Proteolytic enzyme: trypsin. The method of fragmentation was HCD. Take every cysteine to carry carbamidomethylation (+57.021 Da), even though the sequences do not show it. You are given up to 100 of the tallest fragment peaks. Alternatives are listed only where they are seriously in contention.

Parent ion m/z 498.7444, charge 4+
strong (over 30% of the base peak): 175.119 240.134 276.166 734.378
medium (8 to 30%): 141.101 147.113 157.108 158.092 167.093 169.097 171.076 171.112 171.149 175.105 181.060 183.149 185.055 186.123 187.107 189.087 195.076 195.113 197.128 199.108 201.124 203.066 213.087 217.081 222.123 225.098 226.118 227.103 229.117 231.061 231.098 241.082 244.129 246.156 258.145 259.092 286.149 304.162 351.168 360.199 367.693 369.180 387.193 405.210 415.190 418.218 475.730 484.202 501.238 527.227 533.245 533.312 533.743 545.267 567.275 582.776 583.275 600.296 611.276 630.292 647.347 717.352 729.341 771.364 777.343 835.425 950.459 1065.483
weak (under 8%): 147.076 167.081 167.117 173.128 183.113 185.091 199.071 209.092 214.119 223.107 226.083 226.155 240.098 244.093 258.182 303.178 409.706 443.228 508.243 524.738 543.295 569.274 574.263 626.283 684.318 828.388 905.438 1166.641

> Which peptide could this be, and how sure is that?
1. VEKEENVVDDTSNKTER	0.99

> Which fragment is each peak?
  175.119 y_1
  304.162 y_2
  405.210 y_3
  647.347 y_5
  734.378 y_6
  367.693 y_6++
  835.425 y_7
  418.218 y_7++
  950.459 y_8
  475.730 y_8++
  1065.483 y_9
  533.245 y_9++
  582.776 y_10++
  229.117 b_2
  729.341 b_6
  157.108 y_1-H2O
  158.092 y_1-NH3
  286.149 y_2-H2O
  717.352 y_6-NH3
  409.706 y_7-NH3++
  574.263 y_10-NH3++
  201.124 a_2
  533.743 y_9++ isotope
  583.275 y_10++ isotope

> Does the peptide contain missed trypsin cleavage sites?
2 found, after K3 and K14.